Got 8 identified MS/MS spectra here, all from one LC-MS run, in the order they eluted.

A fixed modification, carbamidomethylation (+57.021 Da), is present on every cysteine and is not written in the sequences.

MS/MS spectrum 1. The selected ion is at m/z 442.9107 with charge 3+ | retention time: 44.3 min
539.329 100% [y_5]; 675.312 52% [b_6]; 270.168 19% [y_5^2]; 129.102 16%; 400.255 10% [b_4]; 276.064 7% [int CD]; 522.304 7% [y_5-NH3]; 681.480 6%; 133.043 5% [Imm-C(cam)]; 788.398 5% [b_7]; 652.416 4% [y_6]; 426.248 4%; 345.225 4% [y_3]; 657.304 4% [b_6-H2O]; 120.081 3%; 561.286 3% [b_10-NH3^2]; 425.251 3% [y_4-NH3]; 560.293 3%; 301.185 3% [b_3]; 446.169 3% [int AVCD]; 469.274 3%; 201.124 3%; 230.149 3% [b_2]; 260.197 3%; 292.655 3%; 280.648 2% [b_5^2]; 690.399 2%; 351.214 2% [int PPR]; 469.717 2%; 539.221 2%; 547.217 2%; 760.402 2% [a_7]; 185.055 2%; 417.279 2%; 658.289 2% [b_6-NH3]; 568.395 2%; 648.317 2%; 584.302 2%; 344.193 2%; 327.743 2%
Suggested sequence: KTAVCDIPPRGL
Estimated confidence: 99%
Theoretical neutral mass: 1325.7126 Da | Matched intensity: 79% | Bond coverage: 7 of 11

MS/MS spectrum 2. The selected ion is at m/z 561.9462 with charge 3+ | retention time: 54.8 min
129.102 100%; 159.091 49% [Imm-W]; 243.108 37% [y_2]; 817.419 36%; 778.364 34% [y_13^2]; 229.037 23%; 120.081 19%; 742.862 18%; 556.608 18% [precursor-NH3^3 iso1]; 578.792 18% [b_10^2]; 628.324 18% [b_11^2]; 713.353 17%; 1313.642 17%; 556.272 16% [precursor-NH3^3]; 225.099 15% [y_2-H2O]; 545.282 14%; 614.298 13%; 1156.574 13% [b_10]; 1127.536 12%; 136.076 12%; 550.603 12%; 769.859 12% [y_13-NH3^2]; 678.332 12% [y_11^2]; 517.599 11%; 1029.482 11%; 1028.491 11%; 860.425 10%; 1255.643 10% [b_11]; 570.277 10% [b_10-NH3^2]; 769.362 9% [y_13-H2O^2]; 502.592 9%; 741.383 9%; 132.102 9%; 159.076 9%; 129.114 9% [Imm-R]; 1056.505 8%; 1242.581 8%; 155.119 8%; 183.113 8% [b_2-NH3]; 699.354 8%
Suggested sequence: KAEWRAVGEEVWHS
Estimated confidence: 90%
Theoretical neutral mass: 1682.8165 Da | Matched intensity: 41% | Bond coverage: 5 of 13 | From protein: Neural cell adhesion molecule 1 (NCAM1, P13591)

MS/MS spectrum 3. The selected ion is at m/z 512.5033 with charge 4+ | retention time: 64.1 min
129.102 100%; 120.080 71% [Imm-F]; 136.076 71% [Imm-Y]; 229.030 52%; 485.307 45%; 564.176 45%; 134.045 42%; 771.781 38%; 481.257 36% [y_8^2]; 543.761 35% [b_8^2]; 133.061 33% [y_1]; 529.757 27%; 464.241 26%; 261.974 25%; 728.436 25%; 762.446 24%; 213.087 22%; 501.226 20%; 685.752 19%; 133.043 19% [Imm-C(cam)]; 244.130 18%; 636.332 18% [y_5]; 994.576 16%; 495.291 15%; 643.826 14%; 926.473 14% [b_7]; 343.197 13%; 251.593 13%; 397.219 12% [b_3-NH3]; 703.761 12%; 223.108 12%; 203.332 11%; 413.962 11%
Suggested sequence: KERYSYVCPDLVKEFN
Estimated confidence: 90%
Theoretical neutral mass: 2045.9881 Da | Matched intensity: 32% | Bond coverage: 4 of 15 | From protein: Actin-related protein 3 (ACTR3, P61158)

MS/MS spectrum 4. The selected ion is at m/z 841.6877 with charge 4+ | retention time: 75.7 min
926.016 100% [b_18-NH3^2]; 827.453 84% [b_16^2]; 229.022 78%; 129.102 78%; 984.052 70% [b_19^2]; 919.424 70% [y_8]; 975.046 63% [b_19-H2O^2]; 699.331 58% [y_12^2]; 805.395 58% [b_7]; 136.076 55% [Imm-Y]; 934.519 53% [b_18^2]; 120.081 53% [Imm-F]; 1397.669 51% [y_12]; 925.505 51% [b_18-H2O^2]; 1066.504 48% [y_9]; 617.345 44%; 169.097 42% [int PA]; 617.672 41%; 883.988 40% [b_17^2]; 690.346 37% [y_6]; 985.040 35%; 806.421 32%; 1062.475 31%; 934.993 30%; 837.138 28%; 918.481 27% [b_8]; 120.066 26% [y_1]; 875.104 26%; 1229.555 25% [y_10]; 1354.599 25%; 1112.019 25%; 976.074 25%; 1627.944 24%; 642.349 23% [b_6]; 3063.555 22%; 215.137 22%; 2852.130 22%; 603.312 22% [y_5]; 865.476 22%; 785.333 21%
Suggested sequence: KEIAEAYLGGKVHSAVITVPAYFNDSQRQAT
Estimated confidence: 90%
Theoretical neutral mass: 3362.7259 Da | Matched intensity: 63% | Bond coverage: 13 of 30 | From protein: Heat shock-related 70 kDa protein 2 (HSPA2, P54652)

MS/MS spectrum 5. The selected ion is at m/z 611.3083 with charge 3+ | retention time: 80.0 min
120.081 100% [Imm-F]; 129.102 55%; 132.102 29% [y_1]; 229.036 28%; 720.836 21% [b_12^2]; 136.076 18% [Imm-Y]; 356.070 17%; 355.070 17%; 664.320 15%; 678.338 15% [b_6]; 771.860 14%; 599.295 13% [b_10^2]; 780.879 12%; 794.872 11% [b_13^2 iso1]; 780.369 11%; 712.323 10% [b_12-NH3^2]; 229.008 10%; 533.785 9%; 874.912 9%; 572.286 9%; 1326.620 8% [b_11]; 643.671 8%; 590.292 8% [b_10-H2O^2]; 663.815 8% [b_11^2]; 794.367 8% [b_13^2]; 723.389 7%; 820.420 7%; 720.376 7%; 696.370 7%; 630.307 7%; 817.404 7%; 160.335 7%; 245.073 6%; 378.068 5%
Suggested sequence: KSIYGEKFEDENFIL
Estimated confidence: 90%
Theoretical neutral mass: 1830.9040 Da | Matched intensity: 47% | Bond coverage: 6 of 14 | From protein: Peptidyl-prolyl cis-trans isomerase A (PPIA, P62937)

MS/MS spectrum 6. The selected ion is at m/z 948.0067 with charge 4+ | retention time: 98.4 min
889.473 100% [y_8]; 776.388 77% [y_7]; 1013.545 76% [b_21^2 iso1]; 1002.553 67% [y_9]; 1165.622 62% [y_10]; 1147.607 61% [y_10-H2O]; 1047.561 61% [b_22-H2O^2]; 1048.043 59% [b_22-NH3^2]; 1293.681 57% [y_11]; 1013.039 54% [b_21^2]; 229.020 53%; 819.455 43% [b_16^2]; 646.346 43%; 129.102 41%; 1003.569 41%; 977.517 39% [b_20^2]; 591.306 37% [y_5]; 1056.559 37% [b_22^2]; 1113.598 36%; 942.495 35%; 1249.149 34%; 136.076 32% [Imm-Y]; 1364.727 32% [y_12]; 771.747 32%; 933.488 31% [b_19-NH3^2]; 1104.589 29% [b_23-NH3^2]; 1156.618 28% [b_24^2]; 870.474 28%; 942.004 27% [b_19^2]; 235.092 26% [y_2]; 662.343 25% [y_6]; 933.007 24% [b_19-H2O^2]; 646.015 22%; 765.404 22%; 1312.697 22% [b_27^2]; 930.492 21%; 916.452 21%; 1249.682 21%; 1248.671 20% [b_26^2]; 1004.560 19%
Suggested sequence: KIANPVEGSSGRQVTITGSAASISLAQYLINARLSSE
Estimated confidence: 90%
Theoretical neutral mass: 3788.0068 Da | Matched intensity: 71% | Bond coverage: 15 of 36 | From protein: Poly(rC)-binding protein 1 (PCBP1, Q15365)

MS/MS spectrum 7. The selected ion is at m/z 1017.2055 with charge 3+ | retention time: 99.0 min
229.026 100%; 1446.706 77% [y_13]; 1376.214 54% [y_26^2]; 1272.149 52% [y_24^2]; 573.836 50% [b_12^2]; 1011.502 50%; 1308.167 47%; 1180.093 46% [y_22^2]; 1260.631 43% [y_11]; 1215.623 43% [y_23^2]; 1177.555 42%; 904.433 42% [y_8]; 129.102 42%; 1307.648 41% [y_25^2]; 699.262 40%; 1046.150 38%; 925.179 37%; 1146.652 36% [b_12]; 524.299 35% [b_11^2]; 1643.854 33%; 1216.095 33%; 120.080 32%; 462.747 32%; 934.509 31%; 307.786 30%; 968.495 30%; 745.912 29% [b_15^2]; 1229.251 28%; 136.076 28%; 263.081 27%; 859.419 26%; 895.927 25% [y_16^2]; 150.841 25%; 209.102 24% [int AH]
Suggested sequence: KVAHALAEGLGVIACIGEKLDEREAGITE
Estimated confidence: 90%
Theoretical neutral mass: 3048.5914 Da | Matched intensity: 44% | Bond coverage: 12 of 28 | From protein: Triosephosphate isomerase (TPI1, P60174)

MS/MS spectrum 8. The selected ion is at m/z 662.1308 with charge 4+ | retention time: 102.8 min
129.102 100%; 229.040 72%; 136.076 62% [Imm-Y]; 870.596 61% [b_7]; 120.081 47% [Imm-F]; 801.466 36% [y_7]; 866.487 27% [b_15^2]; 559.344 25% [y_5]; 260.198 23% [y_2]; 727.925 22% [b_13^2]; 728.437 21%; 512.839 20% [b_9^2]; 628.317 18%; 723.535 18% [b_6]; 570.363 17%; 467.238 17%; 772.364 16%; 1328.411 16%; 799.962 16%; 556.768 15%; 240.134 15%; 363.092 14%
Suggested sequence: KIIRVLFPGNSTQYNILEGLEKL
Estimated confidence: 90%
Theoretical neutral mass: 2644.4952 Da | Matched intensity: 50% | Bond coverage: 8 of 22 | From protein: Microtubule-associated protein 1B (MAP1B, P46821)

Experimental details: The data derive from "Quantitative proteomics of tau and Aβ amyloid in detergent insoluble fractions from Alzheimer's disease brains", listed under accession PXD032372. Material from Homo sapiens was analysed. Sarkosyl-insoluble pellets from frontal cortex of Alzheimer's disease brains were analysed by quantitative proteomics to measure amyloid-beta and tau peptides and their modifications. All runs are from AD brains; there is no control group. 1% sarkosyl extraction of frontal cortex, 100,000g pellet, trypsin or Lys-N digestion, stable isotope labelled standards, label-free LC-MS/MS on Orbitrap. Proteins were subjected to digestion with Lys-N. Recorded with HCD fragmentation (instrument: Orbitrap Eclipse).